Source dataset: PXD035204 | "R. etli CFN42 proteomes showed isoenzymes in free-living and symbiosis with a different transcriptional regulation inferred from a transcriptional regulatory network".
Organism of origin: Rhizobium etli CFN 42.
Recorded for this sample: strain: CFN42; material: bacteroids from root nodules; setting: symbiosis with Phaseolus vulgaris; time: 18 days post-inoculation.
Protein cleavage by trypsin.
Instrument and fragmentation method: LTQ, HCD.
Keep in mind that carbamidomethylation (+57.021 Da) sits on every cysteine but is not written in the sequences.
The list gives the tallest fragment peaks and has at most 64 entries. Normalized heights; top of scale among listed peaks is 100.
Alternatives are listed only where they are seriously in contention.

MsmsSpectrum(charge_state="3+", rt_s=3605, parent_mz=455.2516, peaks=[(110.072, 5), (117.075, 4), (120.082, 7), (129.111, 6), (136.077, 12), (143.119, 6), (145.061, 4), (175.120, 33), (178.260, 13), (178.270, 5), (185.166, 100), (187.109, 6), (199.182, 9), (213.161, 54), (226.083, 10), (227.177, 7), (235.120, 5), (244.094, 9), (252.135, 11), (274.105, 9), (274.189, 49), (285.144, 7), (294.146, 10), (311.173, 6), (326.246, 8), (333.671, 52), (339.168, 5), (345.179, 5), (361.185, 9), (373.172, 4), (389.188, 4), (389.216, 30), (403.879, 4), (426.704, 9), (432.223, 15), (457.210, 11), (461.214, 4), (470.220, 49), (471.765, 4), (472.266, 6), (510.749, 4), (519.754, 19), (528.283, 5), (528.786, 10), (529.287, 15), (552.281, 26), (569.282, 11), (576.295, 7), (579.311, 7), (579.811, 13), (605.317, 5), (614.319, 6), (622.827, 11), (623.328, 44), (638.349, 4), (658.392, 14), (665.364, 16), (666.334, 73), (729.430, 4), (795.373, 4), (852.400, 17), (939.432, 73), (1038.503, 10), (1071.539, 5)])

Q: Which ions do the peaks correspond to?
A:
* 175.120 = y1 +R
* 361.185 = y3 +GE
* 432.223 = y4 +A
* 569.282 = y5 +H
* 285.144 = y5²⁺
* 666.334 = y6 +P
* 333.671 = y6²⁺
* 795.373 = y7 +E
* 852.400 = y8 +G
* 426.704 = y8²⁺
* 939.432 = y9 +S
* 470.220 = y9²⁺
* 1038.503 = y10 +V
* 519.754 = y10²⁺
* 576.295 = y11²⁺ +L
* 213.161 = b2 +VL
* 326.246 = b3 +L
* 389.188 = y7-H2O²⁺
* 461.214 = y9-H2O²⁺
* 510.749 = y10-H2O²⁺
* 185.166 = a2
* 145.061 = internal-SG
* 187.109 = internal-VS
* 199.182 = internal-LL-CO
* 227.177 = internal-LL
* 235.120 = internal-PH
* 274.105 = internal-SGE
* 373.172 = internal-VSGE
* 110.072 = imm. H

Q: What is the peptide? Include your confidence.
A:
- VLLVSGEPHAGER, 99%

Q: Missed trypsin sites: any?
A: Count: 0.